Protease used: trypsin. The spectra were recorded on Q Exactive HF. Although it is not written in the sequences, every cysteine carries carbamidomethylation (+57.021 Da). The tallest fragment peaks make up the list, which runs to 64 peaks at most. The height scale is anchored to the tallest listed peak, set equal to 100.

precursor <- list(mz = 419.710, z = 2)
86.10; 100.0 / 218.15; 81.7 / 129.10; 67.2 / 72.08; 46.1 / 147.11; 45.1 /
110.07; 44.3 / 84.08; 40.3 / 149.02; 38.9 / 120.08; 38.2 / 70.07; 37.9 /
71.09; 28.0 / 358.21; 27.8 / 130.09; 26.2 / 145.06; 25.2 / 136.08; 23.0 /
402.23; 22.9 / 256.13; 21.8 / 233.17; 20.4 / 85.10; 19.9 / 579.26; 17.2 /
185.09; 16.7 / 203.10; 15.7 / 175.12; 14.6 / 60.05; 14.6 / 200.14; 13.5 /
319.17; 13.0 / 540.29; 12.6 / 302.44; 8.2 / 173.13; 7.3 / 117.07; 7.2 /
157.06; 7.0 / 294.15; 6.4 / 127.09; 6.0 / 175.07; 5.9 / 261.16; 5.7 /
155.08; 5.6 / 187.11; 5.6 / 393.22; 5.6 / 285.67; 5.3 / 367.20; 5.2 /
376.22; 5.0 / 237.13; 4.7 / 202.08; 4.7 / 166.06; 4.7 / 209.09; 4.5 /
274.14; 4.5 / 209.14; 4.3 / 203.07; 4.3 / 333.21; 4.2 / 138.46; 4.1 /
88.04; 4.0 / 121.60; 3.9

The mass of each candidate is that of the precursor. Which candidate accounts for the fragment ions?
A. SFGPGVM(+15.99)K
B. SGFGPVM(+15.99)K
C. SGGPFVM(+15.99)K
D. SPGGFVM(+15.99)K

Best fit: C
Totals of matched b and y ions: 3 for A, 4 for B, 7 for C and 5 for D.

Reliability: firm
Fragment assignments: 147.11 (y1) | 294.15 (y2) | 393.22 (y3) | 540.29 (y4) | 319.17 (y5 2+) | 145.06 (b2) | 202.08 (b3) | 129.10 (y1-H2O) | 130.09 (y1-NH3) | 60.05 (a1) | 117.07 (a2) | 70.07 (immonium P) | 72.08 (immonium V) | 84.08 (immonium K-NH3) | 120.08 (immonium F)